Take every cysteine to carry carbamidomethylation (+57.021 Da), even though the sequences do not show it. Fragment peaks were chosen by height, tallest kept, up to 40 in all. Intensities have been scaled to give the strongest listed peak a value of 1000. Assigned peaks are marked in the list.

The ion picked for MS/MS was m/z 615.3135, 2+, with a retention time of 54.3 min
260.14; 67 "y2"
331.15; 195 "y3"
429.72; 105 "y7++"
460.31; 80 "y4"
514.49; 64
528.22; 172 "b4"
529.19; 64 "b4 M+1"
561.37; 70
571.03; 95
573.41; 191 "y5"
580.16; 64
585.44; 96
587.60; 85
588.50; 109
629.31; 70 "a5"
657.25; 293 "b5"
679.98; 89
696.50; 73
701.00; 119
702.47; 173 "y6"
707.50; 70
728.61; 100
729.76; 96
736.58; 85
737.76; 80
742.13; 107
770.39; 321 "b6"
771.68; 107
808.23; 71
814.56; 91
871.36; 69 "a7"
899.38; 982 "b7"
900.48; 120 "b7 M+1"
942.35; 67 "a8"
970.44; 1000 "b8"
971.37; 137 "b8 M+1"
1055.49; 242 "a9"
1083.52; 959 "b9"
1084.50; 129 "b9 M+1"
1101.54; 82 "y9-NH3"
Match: [-17.0265]-QMERELEALK - 99%
Mods: cyclisation to pyroglutamate on the N-terminus; Molecular formula: C52H88N14O18S; Calculated monoisotopic mass: 1228.6122 Da; Explained intensity: 77%; Bond coverage: 7 of 9; Protein: Serine/threonine-protein kinase MRCK beta (Cdc42bpb, Q7TT50)

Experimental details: Species listed for the study: Mus musculus and Rattus norvegicus. Conditions of this sample: material: brain membrane fraction; treatment: affinity purification with anti-XKR6; method: Orbitrap Elite, CID top10. Protease for the digest: trypsin. Fragments were measured at unit resolution, so match them within 0.5 m/z.